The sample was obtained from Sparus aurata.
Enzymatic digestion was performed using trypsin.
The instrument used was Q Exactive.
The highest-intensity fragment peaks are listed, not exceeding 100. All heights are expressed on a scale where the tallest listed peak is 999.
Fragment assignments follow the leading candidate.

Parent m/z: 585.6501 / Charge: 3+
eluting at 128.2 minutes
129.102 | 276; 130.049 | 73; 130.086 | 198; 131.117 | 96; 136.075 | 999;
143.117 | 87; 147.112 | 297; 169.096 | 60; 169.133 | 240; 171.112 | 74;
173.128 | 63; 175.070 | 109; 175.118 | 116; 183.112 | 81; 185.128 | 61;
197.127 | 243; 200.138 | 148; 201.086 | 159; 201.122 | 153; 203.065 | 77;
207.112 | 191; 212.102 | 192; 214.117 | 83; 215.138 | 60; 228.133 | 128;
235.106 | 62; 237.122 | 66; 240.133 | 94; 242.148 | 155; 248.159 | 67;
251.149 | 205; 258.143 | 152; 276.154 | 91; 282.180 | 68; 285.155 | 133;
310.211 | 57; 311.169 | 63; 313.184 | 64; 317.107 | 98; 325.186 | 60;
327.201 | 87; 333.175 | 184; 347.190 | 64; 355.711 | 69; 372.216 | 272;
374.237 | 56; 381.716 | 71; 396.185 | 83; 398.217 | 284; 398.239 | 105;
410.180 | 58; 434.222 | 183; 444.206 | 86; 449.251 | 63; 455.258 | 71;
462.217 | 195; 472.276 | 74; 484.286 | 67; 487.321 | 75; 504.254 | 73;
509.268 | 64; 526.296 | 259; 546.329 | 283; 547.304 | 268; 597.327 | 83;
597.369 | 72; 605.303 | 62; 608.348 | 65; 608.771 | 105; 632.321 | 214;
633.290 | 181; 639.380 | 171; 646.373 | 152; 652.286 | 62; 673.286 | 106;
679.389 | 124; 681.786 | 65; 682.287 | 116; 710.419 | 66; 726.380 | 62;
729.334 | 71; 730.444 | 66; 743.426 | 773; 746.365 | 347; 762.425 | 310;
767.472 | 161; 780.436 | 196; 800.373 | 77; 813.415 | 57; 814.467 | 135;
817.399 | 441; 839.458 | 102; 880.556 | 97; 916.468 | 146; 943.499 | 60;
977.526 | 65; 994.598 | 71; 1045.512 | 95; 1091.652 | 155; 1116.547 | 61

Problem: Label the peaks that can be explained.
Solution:
y_8: 817.399
y_7: 746.365
y_1: 147.112
y_1-H2O: 129.102
b_6: 526.296
y_6: 632.321
y_1-NH3: 130.086
y_4: 462.217
y_3: 333.175
b_7: 639.380
b_2: 242.148
y_2-H2O: 258.143
y_9: 916.468
internal VAN: 285.155
b_9: 839.458
y_10: 1045.512
y_2: 276.154
internal AAAL: 327.201
y_4-H2O: 444.206
internal AAA: 214.117
y_8-NH3: 800.373
y_7-NH3: 729.334
b_5: 455.258
b_8: 710.419
b_6-NH3: 509.268
b_3: 313.184
y_11: 1116.547

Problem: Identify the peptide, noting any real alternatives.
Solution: LQAAAALAEVANGIEGEK [99%]
Another precursor seems to contribute: IHFPLATYAPVISAEK [z=3] - b_2 251.149, y_3 347.190, b_3 398.217, y_4 434.222, y_5 547.304, b_5 608.348, y_6 646.373, b_6 679.389, y_7 743.426, b_7 780.436, y_8 814.467, b_8 943.499, y_9 977.526